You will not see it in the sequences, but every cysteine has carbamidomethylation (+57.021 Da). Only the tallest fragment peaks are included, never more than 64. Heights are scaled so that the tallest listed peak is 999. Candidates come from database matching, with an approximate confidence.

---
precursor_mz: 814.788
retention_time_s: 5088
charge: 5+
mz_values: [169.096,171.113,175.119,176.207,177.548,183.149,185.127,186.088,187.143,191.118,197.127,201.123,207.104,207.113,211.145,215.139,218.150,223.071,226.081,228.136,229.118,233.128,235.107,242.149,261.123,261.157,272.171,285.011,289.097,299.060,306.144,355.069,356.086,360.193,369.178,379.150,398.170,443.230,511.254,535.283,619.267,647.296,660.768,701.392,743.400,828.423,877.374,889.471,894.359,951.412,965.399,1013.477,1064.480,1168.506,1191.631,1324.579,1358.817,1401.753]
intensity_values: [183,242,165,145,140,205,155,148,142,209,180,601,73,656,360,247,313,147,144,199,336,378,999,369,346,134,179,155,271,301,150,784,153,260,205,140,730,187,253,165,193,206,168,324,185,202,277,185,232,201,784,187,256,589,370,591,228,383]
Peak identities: 218.15 is y2 +AK, 647.30 is y6, 894.36 is y8 +SC, 965.40 is y9 +A, 1324.58 is y12 +PYV, 235.11 is b2 +YA, 398.17 is b3 +Y, 511.25 is b4 +I, 201.12 is y2-NH3, 207.11 is a2, 242.15 is internal AAV, 306.14 is internal GFT, 360.19 is internal PYV
Proposed peptide: YAYIIENDGFTEKAEAEGATFAAAVLPYVASCNAEDAK, 0.60 or something else, 0.40
Measured neutral mass: 4068.904 Da

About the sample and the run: Sampled organism(s): Phaeodactylum tricornutum. The sample: material: cells. Digestion: trypsin. The experiment used Q Exactive Plus as its mass spectrometer.